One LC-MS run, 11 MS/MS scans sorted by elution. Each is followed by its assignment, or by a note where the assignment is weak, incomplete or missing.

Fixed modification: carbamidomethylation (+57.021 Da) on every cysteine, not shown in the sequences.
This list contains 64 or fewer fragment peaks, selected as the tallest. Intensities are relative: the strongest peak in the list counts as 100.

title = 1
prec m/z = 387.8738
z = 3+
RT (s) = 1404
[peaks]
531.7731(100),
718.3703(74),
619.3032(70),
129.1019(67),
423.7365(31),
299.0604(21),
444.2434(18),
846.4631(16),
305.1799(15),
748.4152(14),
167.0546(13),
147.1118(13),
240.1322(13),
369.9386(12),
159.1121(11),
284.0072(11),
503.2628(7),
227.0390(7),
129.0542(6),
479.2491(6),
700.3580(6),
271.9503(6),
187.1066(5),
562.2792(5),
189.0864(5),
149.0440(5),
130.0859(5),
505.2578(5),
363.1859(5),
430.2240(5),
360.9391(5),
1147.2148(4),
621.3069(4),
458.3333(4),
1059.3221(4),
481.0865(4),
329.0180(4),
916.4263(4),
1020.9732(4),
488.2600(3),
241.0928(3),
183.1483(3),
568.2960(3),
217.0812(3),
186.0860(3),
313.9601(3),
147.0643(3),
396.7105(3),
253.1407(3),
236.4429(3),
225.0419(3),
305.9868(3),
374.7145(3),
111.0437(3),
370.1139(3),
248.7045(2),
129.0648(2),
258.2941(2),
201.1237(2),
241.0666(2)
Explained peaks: 129.0648 (internal GA), 129.1019 (y1-H2O), 130.0859 (y1-NH3), 147.1118 (y1), 159.1121 (a2), 186.0860 (internal GGA), 187.1066 (b2), 189.0864 (internal SE-CO), 217.0812 (internal SE), 305.1799 (y3), 423.7365 (y9++), 444.2434 (b4), 479.2491 (y10-H2O++), 488.2600 (y10++), 505.2578 (y5), 531.7731 (y11++), 562.2792 (y6), 619.3032 (y7), 700.3580 (y8-H2O), 718.3703 (y8), 846.4631 (y9)
Interpretation: VSEKVGGAEGTK, 0.99
Formula: C48H84N14O19
Monoisotopic mass: 1160.6037 Da
Explained intensity: 69%
Bonds covered: 9 of 11

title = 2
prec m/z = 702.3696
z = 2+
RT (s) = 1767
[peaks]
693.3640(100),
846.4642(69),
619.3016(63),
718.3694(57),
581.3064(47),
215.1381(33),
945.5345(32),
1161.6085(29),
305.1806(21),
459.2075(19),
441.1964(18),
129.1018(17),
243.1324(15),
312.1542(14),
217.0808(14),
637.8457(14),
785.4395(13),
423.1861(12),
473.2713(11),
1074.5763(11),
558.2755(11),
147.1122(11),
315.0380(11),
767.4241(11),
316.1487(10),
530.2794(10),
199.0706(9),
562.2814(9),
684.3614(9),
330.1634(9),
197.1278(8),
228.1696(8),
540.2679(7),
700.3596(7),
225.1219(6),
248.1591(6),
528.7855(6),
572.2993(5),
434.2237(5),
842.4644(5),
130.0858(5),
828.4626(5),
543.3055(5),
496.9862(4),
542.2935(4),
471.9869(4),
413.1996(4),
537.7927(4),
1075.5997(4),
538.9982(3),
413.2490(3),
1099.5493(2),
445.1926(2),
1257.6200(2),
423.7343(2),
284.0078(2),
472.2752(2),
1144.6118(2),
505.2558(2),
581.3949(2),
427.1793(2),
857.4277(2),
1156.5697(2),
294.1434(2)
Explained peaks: 129.1018 (y1-H2O), 130.0858 (y1-NH3), 147.1122 (y1), 215.1381 (a2), 225.1219 (b2-H2O), 228.1696 (internal KV), 243.1324 (b2), 248.1591 (y2), 305.1806 (y3), 312.1542 (b3-H2O), 316.1487 (internal SVE), 330.1634 (b3), 423.7343 (y9++), 434.2237 (y4), 505.2558 (y5), 528.7855 (y11-H2O++), 530.2794 (a5), 537.7927 (y11++), 540.2679 (b5-H2O), 558.2755 (b5), 562.2814 (y6), 572.2993 (y12-H2O++), 581.3064 (y12++), 619.3016 (y7), 637.8457 (y13++), 693.3640 (precursor-H2O++), 700.3596 (y8-H2O), 718.3694 (y8), 767.4241 (b7-H2O), 785.4395 (b7), 828.4626 (y9-H2O), 842.4644 (b8), 846.4642 (y9), 1074.5763 (y11), 1099.5493 (b11), 1156.5697 (b12), 1161.6085 (y12), 1257.6200 (b13)
Interpretation: Q[+0.9840]LSVEKVGGAEGTK, 0.75

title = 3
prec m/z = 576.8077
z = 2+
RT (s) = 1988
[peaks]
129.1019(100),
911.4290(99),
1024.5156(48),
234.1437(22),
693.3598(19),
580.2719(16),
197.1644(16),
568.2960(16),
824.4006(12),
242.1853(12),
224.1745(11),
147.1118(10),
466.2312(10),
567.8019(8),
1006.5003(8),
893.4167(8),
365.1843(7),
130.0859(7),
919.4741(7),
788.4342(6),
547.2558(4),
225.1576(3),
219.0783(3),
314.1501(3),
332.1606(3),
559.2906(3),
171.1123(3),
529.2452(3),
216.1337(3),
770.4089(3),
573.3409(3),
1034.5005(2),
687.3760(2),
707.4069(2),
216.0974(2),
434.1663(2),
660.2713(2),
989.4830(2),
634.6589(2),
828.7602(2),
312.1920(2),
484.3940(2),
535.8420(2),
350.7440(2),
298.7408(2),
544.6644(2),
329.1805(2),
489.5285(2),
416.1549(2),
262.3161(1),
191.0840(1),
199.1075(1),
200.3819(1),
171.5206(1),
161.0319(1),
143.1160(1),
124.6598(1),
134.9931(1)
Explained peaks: 129.1019 (y1-H2O), 130.0859 (y1-NH3), 147.1118 (y1), 191.0840 (internal SM-CO), 216.0974 (internal NT), 216.1337 (y2-H2O), 219.0783 (internal SM), 224.1745 (b2-H2O), 225.1576 (b2-NH3), 234.1437 (y2), 242.1853 (b2), 312.1920 (b3-NH3), 314.1501 (internal LSM-H2O), 329.1805 (internal INT), 332.1606 (internal LSM), 365.1843 (y3), 434.1663 (internal NTMS), 466.2312 (y4), 567.8019 (precursor-H2O++), 568.2960 (precursor-NH3++), 573.3409 (b5), 580.2719 (y5), 687.3760 (b6), 693.3598 (y6), 770.4089 (b7-H2O), 788.4342 (b7), 824.4006 (y7), 893.4167 (y8-H2O), 911.4290 (y8), 919.4741 (b8), 989.4830 (b9-NH3), 1006.5003 (b9), 1024.5156 (y9)
Interpretation: KLSMINTMSK, 0.99
Formula: C48H89N13O15S2
Monoisotopic mass: 1151.6043 Da
Explained intensity: 88%
Bonds covered: 9 of 9
Organism: Homo sapiens

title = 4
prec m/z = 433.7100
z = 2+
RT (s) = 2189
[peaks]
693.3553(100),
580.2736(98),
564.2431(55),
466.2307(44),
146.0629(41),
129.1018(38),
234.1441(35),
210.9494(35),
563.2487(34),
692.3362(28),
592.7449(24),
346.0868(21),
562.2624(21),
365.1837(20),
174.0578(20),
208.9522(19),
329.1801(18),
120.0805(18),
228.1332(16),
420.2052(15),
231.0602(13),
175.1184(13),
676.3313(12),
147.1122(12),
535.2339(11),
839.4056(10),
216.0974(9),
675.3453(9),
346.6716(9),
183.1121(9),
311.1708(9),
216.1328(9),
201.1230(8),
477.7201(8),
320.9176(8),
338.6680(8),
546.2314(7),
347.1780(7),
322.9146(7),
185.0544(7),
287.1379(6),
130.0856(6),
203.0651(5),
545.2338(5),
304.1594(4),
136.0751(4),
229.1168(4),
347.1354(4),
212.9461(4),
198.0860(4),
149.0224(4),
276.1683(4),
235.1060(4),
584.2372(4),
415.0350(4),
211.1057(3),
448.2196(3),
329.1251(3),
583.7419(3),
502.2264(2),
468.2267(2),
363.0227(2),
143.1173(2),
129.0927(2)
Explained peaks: 129.1018 (y1-H2O), 130.0856 (y1-NH3), 146.0629 (a1), 147.1122 (y1), 174.0578 (b1), 198.0860 (internal NT-H2O), 216.0974 (internal NT), 216.1328 (y2-H2O), 228.1332 (internal IN), 234.1441 (y2), 287.1379 (b2), 311.1708 (internal INT-H2O), 329.1251 (internal NTM-H2O), 329.1801 (internal INT), 338.6680 (y6-NH3++), 347.1354 (internal NTM), 347.1780 (y6++), 365.1837 (y3), 448.2196 (y4-H2O), 466.2307 (y4), 502.2264 (b4), 562.2624 (y5-H2O), 563.2487 (y5-NH3), 580.2736 (y5), 675.3453 (y6-H2O), 676.3313 (y6-NH3), 693.3553 (y6)
Interpretation: [+42.0106]-MINTMSK, 0.99
Formula: C35H63N9O12S2
Monoisotopic mass: 865.4038 Da
Explained intensity: 60%
Bonds covered: 6 of 6
Organism: Homo sapiens

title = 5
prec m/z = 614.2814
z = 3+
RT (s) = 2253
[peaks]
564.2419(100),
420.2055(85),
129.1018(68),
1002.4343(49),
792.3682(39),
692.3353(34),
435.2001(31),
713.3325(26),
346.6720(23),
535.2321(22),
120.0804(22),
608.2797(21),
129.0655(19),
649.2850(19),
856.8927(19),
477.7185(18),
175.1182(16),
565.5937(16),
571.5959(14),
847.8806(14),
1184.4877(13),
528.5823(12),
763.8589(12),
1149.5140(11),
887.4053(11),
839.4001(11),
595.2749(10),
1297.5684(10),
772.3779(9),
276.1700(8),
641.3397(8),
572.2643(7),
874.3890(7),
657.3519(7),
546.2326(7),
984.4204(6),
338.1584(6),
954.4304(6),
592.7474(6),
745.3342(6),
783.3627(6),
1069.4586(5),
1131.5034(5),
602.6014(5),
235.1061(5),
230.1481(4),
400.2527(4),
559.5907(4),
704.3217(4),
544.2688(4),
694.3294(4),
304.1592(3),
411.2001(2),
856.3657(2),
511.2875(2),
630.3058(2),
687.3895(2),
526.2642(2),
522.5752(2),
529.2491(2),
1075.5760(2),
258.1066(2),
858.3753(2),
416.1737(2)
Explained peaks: 120.0804 (imm. F), 129.0655 (b2), 175.1182 (y1), 230.1481 (internal TK), 258.1066 (b3), 276.1700 (internal FK), 304.1592 (y2), 338.1584 (y5-NH3++), 346.6720 (y5++), 400.2527 (internal GTKL), 411.2001 (y6-H2O++), 416.1737 (b5), 420.2055 (y6++), 435.2001 (y3), 477.7185 (y7++), 526.2642 (b6-H2O), 528.5823 (y13+++), 535.2321 (y8++), 544.2688 (b6), 546.2326 (y4-H2O), 564.2419 (y4), 571.5959 (y14+++), 592.7474 (y9++), 595.2749 (y15+++), 608.2797 (precursor-H2O+++), 649.2850 (y10++), 657.3519 (b7), 692.3353 (y5), 704.3217 (y11-H2O++), 713.3325 (y11++), 763.8589 (y12++), 772.3779 (b8), 783.3627 (y13-H2O++), 792.3682 (y13++), 839.4001 (y6), 847.8806 (y14-H2O++), 856.8927 (y14++), 887.4053 (b9), 954.4304 (y7), 984.4204 (b10-H2O), 1002.4343 (b10), 1069.4586 (y8), 1184.4877 (y9), 1297.5684 (y10)
Interpretation: GAEGTKLDDDFKEMER, 0.99
Formula: C76H121N21O30S
Monoisotopic mass: 1839.8309 Da
Explained intensity: 82%
Bonds covered: 15 of 15
Organism: Homo sapiens

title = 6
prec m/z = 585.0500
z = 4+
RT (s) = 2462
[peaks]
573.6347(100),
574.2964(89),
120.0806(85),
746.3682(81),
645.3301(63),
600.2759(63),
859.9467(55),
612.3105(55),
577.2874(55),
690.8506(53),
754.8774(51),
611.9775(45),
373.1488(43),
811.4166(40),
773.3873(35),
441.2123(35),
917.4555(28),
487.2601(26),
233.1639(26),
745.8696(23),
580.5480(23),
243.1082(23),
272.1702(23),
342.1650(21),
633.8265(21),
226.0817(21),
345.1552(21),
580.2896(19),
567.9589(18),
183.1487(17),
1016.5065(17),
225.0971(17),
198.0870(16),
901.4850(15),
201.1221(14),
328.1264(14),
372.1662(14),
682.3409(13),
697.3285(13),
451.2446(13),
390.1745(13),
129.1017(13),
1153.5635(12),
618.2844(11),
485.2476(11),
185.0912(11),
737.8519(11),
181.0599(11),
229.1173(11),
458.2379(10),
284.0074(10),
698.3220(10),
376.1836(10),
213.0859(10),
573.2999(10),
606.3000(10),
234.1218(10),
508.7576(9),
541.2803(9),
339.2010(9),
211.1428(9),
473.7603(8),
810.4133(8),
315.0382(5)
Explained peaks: 120.0806 (imm. F), 225.0971 (b2-H2O), 226.0817 (b2-NH3), 243.1082 (b2), 339.2010 (internal PLQ), 372.1662 (b3-H2O), 373.1488 (b3-NH3), 376.1836 (internal FID), 390.1745 (b3), 485.2476 (b4-H2O), 580.5480 (precursor-H2O++++), 600.2759 (b5-H2O), 612.3105 (y15+++), 618.2844 (b5), 682.3409 (y11-H2O++), 697.3285 (b6-H2O), 698.3220 (b6-NH3), 746.3682 (y12-H2O++), 773.3873 (b13-H2O++), 810.4133 (b7-H2O)
Interpretation: QNFIDPLQNLHDKDLREIQ[+0.9840], 0.30 or QNFIDPLQN[+0.9840]LHDKDLREIQ, 0.15 or QNFIDPLQ[+0.9840]NLHDKDLREIQ, 0.10
The site of the modification is ambiguous.

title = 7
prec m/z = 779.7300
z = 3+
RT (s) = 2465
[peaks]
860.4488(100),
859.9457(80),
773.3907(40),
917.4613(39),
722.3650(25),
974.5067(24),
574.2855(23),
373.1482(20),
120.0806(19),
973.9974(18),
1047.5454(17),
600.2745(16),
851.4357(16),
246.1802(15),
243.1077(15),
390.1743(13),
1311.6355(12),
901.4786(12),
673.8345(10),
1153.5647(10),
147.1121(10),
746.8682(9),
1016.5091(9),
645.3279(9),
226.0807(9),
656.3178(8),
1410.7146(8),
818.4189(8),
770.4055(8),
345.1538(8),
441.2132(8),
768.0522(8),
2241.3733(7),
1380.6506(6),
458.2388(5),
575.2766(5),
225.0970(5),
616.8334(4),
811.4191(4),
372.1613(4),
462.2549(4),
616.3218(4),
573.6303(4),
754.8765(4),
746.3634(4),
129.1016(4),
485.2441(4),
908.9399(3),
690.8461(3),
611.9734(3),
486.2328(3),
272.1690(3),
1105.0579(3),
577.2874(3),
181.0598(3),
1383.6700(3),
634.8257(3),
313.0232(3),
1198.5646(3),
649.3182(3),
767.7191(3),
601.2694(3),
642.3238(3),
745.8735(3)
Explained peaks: 120.0806 (imm. F), 225.0970 (b2-H2O), 226.0807 (b2-NH3), 243.1077 (b2), 372.1613 (b3-H2O), 373.1482 (b3-NH3), 390.1743 (b3), 485.2441 (b4-H2O), 486.2328 (b4-NH3), 600.2745 (b5-H2O), 746.8682 (y12-NH3++), 773.3907 (b13-H2O++), 851.4357 (y14-H2O++), 860.4488 (y14++), 974.5067 (b16++), 1105.0579 (y18++)
Interpretation: QNFIDPLQNLHDKDLREIQ[+0.9840], 0.50 or QNFIDPLQN[+0.9840]LHDKDLREIQ, 0.25 or QNFIDPLQ[+0.9840]NLHDKDLREIQ, 0.15
The site of the modification is ambiguous.
Organism: Homo sapiens

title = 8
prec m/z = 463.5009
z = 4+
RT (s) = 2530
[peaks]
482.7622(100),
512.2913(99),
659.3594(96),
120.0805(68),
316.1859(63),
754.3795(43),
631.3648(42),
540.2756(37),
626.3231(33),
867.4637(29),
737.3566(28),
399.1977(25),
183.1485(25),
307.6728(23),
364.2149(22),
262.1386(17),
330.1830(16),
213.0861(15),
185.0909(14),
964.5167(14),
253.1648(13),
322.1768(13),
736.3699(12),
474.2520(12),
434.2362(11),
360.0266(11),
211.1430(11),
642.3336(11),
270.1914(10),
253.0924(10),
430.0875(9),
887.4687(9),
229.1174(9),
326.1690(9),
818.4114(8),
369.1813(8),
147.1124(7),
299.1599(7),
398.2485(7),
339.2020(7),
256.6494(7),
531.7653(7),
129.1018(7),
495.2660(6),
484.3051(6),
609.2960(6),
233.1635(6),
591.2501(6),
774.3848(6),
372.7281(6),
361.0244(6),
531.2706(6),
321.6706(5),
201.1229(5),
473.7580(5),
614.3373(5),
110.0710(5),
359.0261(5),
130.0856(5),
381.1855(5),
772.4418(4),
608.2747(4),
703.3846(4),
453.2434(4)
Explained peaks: 110.0710 (imm. H), 120.0805 (imm. F), 129.1018 (y1-H2O), 130.0856 (y1-NH3), 147.1124 (y1), 183.1485 (internal PL-CO), 185.0909 (internal DP-CO), 201.1229 (internal ID-CO), 211.1430 (internal PL), 213.0861 (internal DP), 229.1174 (internal ID), 253.0924 (internal HD), 262.1386 (y2), 322.1768 (y8+++), 326.1690 (internal IDP), 339.2020 (internal PLQ), 369.1813 (y6-NH3++), 381.1855 (y3-H2O), 399.1977 (y3), 434.2362 (y7++), 453.2434 (internal PLQN), 473.7580 (y8-H2O++), 474.2520 (y8-NH3++), 482.7622 (y8++), 531.2706 (y9-H2O++), 531.7653 (y9-NH3++), 540.2756 (y9++), 609.2960 (y5-NH3), 626.3231 (y5), 703.3846 (internal PLQNLH), 736.3699 (y6-H2O), 737.3566 (y6-NH3), 754.3795 (y6), 867.4637 (y7), 887.4687 (b7), 964.5167 (y8)
Interpretation: [+42.0106]-VKQNFIDPLQNLHDK, 0.90
Formula: C83H131N23O25
Monoisotopic mass: 1849.9686 Da
Explained intensity: 55%
Bonds covered: 8 of 14
Organism: Homo sapiens

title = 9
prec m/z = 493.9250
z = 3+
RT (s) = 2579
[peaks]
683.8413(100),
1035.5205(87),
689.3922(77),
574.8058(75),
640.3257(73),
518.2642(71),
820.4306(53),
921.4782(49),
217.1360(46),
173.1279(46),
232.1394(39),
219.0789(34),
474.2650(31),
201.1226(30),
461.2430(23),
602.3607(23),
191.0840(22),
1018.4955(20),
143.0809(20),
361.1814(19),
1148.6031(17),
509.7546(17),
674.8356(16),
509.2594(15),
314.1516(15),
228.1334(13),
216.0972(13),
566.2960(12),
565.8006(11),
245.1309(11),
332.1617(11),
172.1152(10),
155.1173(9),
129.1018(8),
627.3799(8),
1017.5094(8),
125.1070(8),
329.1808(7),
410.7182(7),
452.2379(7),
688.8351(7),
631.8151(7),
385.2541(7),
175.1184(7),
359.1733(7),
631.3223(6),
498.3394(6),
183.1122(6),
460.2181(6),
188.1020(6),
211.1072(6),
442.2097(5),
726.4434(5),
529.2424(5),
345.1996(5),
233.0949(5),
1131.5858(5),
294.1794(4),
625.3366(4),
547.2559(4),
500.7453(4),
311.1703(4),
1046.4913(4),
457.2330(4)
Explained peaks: 173.1279 (a2), 183.1122 (b2-H2O), 188.1020 (internal NT-CO), 191.0840 (internal SM-CO), 201.1226 (b2), 216.0972 (internal NT), 217.1360 (internal MI-CO), 219.0789 (internal SM), 228.1334 (internal IN), 233.0949 (internal TM), 245.1309 (internal MI), 311.1703 (internal INT-H2O), 314.1516 (b3-H2O), 329.1808 (internal INT), 332.1617 (b3), 345.1996 (y6++), 359.1733 (internal MIN), 361.1814 (y3), 410.7182 (y7++), 452.2379 (y8-H2O++), 460.2181 (internal MINT), 461.2430 (y8++), 474.2650 (y4), 509.2594 (y9-H2O++), 509.7546 (y9-NH3++), 518.2642 (y9++), 565.8006 (y10-H2O++), 566.2960 (y10-NH3++), 574.8058 (y10++), 602.3607 (y5), 631.3223 (y11-H2O++), 631.8151 (y11-NH3++), 640.3257 (y11++), 674.8356 (y12-H2O++), 683.8413 (y12++), 689.3922 (y6), 820.4306 (y7), 921.4782 (y8), 1017.5094 (y9-H2O), 1018.4955 (y9-NH3), 1035.5205 (y9), 1131.5858 (y10-NH3), 1148.6031 (y10)
Interpretation: LSMINTMSKIRGQ[+0.9840], 0.99
Formula: C61H110N18O20S2
Monoisotopic mass: 1478.7585 Da
Explained intensity: 87%
Bonds covered: 10 of 12
Organism: Homo sapiens

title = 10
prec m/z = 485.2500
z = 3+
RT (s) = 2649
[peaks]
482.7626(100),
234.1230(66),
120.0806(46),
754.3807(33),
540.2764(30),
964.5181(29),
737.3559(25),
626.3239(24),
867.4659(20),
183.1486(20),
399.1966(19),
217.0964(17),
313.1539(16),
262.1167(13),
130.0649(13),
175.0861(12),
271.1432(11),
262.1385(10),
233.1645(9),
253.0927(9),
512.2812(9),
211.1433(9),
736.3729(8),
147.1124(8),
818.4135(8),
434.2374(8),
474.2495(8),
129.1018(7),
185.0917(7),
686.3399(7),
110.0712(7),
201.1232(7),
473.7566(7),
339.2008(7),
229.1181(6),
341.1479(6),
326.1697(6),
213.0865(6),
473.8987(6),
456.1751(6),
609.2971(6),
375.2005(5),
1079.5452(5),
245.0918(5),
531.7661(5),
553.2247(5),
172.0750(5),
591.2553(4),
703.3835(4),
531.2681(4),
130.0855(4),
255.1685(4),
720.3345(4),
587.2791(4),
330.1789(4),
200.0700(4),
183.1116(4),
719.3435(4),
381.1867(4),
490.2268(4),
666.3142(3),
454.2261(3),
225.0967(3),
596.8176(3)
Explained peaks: 110.0712 (imm. H), 120.0806 (imm. F), 129.1018 (y1-H2O), 130.0855 (y1-NH3), 147.1124 (y1), 183.1486 (internal PL-CO), 185.0917 (internal DP-CO), 201.1232 (internal ID-CO), 211.1433 (internal PL), 213.0865 (internal DP), 225.0967 (internal HD-CO), 229.1181 (internal ID), 234.1230 (a2), 245.0918 (b2-NH3), 253.0927 (internal HD), 262.1167 (b2), 262.1385 (y2), 326.1697 (internal IDP), 339.2008 (internal PLQ), 375.2005 (b3), 381.1867 (y3-H2O), 399.1966 (y3), 434.2374 (y7++), 454.2261 (internal DPLQ), 473.7566 (y8-H2O++), 474.2495 (y8-NH3++), 482.7626 (y8++), 490.2268 (b4), 512.2812 (y4), 531.2681 (y9-H2O++), 531.7661 (y9-NH3++), 540.2764 (y9++), 587.2791 (b5), 609.2971 (y5-NH3), 626.3239 (y5), 703.3835 (internal PLQNLH), 736.3729 (y6-H2O), 737.3559 (y6-NH3), 754.3807 (y6), 867.4659 (y7), 964.5181 (y8), 1079.5452 (y9)
Interpretation: NFIDPLQNLHDK, 0.99
Formula: C65H100N18O20
Monoisotopic mass: 1452.7361 Da
Explained intensity: 80%
Bonds covered: 10 of 11
Organism: Homo sapiens

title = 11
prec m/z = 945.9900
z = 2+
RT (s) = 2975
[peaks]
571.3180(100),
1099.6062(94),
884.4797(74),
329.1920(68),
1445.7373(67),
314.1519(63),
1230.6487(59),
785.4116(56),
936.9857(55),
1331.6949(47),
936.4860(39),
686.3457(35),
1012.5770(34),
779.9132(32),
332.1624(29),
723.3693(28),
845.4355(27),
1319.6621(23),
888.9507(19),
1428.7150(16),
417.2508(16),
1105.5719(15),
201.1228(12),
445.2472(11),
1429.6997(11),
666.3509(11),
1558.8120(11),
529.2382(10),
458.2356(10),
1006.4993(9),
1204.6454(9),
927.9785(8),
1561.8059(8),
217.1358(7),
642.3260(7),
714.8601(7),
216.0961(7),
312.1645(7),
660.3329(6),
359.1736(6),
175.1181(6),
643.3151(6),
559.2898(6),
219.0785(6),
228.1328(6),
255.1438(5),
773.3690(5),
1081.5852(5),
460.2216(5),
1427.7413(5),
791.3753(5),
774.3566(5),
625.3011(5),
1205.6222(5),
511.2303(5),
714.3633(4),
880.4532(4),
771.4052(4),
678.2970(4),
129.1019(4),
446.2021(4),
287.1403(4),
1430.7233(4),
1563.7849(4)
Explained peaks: 201.1228 (b2), 216.0961 (internal NT), 219.0785 (internal SM), 228.1328 (internal IN), 314.1519 (b3-H2O), 332.1624 (b3), 359.1736 (internal MIN), 417.2508 (a4), 445.2472 (b4), 446.2021 (internal SMIN), 460.2216 (internal MINT), 559.2898 (b5), 642.3260 (b6-H2O), 643.3151 (b6-NH3), 660.3329 (b6), 666.3509 (y12++), 714.3633 (y13-H2O++), 714.8601 (y13-NH3++), 723.3693 (y13++), 771.4052 (y7), 773.3690 (b7-H2O), 774.3566 (b7-NH3), 779.9132 (y14++), 791.3753 (b7), 845.4355 (y15++), 880.4532 (y16-NH3++), 884.4797 (y8), 888.9507 (y16++), 936.4860 (precursor-H2O++), 936.9857 (precursor-NH3++), 1006.4993 (b9), 1012.5770 (y9), 1081.5852 (y10-H2O), 1099.6062 (y10), 1230.6487 (y11), 1331.6949 (y12), 1427.7413 (y13-H2O), 1428.7150 (y13-NH3), 1445.7373 (y13), 1558.8120 (y14)
Interpretation: LSMINTMSKIRGQEKGP with an M+1 precursor, 0.90
Formula: C79H140N24O25S2
Monoisotopic mass: 1888.9863 Da
Explained intensity: 67%
Bonds covered: 10 of 16
Organism: Homo sapiens

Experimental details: The sample originates from Homo sapiens. The fragments were produced by HCD.